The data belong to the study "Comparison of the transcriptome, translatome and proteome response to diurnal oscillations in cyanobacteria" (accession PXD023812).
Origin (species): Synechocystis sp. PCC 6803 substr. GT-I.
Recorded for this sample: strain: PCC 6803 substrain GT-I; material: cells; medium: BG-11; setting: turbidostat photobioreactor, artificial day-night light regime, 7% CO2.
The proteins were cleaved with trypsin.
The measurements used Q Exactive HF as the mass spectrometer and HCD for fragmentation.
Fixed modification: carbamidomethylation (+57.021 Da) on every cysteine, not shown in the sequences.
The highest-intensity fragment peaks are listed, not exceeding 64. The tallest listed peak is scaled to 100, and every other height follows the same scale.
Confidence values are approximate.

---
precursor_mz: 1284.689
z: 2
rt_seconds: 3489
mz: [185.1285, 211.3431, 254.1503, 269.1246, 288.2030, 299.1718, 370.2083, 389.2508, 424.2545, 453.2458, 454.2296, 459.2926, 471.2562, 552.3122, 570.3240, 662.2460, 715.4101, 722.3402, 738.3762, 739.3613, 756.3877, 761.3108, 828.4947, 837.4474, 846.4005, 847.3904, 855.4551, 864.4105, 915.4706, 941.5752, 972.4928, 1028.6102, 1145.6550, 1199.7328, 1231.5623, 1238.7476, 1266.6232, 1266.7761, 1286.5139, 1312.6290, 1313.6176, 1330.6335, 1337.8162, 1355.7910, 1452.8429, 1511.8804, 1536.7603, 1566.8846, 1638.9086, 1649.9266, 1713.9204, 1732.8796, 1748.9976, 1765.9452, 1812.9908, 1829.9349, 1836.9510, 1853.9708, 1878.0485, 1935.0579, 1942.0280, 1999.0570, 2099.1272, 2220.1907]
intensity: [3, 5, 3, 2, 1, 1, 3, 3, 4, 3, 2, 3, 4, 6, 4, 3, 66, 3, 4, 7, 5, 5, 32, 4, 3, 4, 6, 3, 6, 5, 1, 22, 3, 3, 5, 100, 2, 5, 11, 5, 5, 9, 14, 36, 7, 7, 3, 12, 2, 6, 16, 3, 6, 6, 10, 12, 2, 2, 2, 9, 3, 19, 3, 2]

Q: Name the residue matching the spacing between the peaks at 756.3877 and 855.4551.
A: It works out to 99.0674, which fits valine (V) (residue mass 99.0684).

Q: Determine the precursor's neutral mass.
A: In daltons, 2567.363, from (m/z − 1.00728) × 2.

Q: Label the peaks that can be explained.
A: 185.1285: b2; 288.2030: y2; 299.1718: int. LGQ; 370.2083: b4; 389.2508: y3; 453.2458: b5-H2O; 454.2296: b5-NH3; 471.2562: b5; 552.3122: b6-H2O; 570.3240: b6; 715.4101: y6; 738.3762: b8-H2O; 739.3613: b8-NH3; 756.3877: b8; 828.4947: y7; 837.4474: b9-H2O; 855.4551: b9; 941.5752: y8; 1028.6102: y9; 1231.5623: b12; 1238.7476: y11; 1312.6290: b13-H2O; 1330.6335: b13; 1337.8162: y12; 1452.8429: y13; 1566.8846: y14; 1649.9266: y15-CH4SO; 1713.9204: y15; 1748.9976: y16-CH4SO; 1812.9908: y16; 1836.9510: b18-NH3; 1853.9708: b18; 1935.0579: y18-CH4SO; 1942.0280: y17; 1999.0570: y18

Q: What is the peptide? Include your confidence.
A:
1. ALGQTVGEVM[Oxidation]NDVPISILPTQTLR, 99%

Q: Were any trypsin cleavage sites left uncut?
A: It has none.

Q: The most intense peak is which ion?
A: m/z 1238.7476 is due to y11, that is, the last 11 residues (PISILPTQTLR), charge 1+.

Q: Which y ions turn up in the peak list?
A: y2, y3, y6, y7, y8, y9, y11, y12, y13, y14, y15, y16, y17 and y18.